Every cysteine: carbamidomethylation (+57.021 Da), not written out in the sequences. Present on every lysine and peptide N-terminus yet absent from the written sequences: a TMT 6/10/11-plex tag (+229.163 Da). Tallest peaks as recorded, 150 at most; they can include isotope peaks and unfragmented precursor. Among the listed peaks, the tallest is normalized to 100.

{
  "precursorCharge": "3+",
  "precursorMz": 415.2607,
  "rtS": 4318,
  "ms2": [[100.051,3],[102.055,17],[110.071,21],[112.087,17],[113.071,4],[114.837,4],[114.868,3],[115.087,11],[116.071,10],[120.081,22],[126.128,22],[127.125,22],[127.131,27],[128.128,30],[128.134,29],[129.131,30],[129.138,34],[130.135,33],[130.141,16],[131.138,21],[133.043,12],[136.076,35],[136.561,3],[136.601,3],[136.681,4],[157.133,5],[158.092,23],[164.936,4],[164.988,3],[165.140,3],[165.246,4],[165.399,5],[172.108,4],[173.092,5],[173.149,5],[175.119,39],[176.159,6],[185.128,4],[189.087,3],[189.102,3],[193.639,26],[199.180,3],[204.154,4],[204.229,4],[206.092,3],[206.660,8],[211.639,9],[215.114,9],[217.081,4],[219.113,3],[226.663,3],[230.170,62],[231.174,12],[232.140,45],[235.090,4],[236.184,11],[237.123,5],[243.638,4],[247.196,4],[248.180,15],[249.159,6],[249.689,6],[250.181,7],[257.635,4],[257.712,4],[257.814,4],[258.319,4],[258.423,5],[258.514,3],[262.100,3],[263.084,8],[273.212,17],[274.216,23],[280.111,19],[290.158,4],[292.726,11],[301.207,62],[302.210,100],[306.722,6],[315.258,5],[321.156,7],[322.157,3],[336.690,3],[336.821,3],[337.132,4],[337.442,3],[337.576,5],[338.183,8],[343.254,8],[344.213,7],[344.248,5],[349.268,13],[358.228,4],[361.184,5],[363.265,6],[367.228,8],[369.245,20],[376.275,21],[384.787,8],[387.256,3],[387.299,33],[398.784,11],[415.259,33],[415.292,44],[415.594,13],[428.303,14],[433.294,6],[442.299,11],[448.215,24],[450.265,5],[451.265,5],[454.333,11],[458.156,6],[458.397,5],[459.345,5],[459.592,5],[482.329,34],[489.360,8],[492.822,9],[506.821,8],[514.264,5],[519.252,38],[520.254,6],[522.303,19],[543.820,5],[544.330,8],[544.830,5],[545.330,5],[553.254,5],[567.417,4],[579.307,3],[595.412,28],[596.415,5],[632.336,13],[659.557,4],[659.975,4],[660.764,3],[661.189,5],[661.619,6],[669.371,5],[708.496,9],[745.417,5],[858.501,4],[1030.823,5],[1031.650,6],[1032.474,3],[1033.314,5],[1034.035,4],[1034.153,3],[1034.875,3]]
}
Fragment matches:
- 175.119: y1 +R
- 232.140: y2 +G
- 361.184: y3 +E
- 448.215: y4 +S
- 519.252: y5 +A
- 632.336: y6 +L
- 745.417: y7 +L
- 858.501: y8 +L
- 193.639: b1++ +R
- 250.181: b2++ +L
- 306.722: b3++ +L
- 363.265: b4++ +L
- 398.784: b5++ +A
- 442.299: b6++ +S
- 506.821: b7++ +E
- 158.092: y1-NH3
- 215.114: y2-NH3
- 482.329: b2-NH3
- 595.412: b3-NH3
- 708.496: b4-NH3
- 433.294: b6-H2O++
- 415.259: p+++
- 102.055: Imm-E
- 112.087: Imm-R-NH3
- 230.170: tag ion
- 126.128: tag reporter
- 127.125: tag reporter
- 127.131: tag reporter
- 128.128: tag reporter
- 128.134: tag reporter
- 129.131: tag reporter
- 129.138: tag reporter
- 130.135: tag reporter
- 130.141: tag reporter
- 131.138: tag reporter
- 231.174: tag ion M+1
- 415.594: p+++ M+1
- 520.254: y5 M+1
- 596.415: b3-NH3 M+1
Match: RLLLASEGR
Certainty: 99%
Residues the ladder does not order: none

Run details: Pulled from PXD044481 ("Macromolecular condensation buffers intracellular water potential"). The sample is from Mus musculus. Sample details: material: primary lung fibroblasts; tmt channels: control, hypoosmotic, hyperosmotic, low temperature, high temperature (duplicates) mixed in one run. enzyme=trypsin. Which instrument and fragmentation? Q Exactive and HCD.